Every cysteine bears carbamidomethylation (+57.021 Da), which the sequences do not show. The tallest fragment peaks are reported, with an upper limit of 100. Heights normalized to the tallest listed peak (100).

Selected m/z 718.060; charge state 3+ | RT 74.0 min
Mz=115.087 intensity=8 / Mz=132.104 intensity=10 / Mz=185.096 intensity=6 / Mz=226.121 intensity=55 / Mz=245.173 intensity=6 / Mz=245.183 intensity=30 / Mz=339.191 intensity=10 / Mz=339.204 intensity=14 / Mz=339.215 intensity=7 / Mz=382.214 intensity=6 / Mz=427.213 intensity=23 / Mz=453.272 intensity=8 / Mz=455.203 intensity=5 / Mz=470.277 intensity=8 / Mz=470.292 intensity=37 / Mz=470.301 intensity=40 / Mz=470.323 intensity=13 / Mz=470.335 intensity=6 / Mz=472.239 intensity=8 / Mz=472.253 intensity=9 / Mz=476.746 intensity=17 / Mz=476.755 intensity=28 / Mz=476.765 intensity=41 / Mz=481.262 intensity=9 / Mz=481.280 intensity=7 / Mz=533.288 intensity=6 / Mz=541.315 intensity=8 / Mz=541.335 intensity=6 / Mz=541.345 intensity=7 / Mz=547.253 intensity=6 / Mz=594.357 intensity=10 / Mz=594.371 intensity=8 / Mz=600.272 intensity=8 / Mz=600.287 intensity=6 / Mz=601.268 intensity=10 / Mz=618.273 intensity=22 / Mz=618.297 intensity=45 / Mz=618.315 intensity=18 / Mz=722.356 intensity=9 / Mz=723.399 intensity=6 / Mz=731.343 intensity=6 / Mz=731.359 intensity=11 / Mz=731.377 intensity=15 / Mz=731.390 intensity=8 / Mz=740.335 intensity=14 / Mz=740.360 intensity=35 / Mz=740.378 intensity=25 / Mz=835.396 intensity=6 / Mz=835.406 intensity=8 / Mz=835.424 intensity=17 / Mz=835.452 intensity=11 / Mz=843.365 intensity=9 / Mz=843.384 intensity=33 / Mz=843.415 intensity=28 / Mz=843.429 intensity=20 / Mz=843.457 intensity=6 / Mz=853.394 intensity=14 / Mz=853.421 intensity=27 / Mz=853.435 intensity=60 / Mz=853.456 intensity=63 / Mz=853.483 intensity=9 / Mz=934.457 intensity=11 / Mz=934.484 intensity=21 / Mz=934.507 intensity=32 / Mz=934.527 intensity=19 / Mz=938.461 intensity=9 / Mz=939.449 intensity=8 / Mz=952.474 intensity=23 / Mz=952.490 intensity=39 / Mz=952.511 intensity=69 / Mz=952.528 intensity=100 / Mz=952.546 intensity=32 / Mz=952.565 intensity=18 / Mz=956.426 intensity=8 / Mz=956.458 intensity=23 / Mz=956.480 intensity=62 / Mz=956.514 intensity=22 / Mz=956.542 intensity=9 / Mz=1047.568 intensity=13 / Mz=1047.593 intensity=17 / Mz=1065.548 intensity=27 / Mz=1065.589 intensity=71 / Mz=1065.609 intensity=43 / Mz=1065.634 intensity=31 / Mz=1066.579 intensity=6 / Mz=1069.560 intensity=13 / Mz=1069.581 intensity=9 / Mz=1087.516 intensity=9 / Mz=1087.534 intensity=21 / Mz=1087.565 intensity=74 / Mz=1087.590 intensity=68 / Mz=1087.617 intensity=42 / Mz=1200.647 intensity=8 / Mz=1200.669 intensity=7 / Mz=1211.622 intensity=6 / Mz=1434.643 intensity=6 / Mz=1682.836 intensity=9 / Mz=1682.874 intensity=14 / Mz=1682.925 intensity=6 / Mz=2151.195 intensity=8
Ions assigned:
y1: 132.104
y2: 245.183
y4: 470.301
y5: 541.335
y10: 1087.590
y11: 1200.669
b4: 472.239
b7: 740.360
b8: 853.435
b9: 952.511
b10: 1065.589
b16: 1682.874
y4-NH3: 453.272
y10-H2O: 1069.560
b7-H2O: 722.356
b8-H2O: 835.424
b9-H2O: 934.507
b10-H2O: 1047.593
int PQL: 339.204
int PNGLV: 481.280
int PSFTN: 547.253
Candidate peptides: {"QTIEPNGLVLPSFTNAPQLL": "probable, 90%"}
Share of listed intensity explained: 27% | Bond coverage: 9 of 19 | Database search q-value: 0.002 | Neutral mass: 2151.158 Da | Peptide ends: one end was not made by the enzyme

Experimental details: Sampled organism(s): Gossypium hirsutum. Experimental condition: material: cottonseed meal protein isolate; treatment: gossypol removal (phosphoric acid in ethanol). Cleavage enzyme: trypsin. Mass spectrometer used: TripleTOF 6600.